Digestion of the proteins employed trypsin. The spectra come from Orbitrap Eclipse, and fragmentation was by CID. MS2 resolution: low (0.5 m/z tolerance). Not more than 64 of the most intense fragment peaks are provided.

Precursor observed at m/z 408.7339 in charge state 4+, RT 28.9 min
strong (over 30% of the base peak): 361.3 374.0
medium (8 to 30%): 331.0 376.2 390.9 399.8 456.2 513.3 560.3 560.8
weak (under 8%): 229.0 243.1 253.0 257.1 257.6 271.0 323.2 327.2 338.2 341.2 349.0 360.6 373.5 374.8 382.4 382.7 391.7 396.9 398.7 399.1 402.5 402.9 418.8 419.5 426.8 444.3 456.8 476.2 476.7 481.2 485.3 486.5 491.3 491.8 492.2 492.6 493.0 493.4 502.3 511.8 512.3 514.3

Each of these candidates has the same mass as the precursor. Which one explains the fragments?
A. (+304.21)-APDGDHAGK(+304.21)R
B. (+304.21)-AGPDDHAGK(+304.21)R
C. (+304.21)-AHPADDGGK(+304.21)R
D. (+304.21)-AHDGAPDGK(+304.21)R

Pick C, (+304.21)-AHPADDGGK(+304.21)R. Matched b and y ion counts: 5 for A, 4 for B, 14 for C and 9 for D.

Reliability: confident
Assigned peaks:
361.3	y4++
418.8	y5++
511.8	y7++
560.3	y8++
374.0	y8+++
376.2	b1
456.2	b6++
513.3	b2 or b8++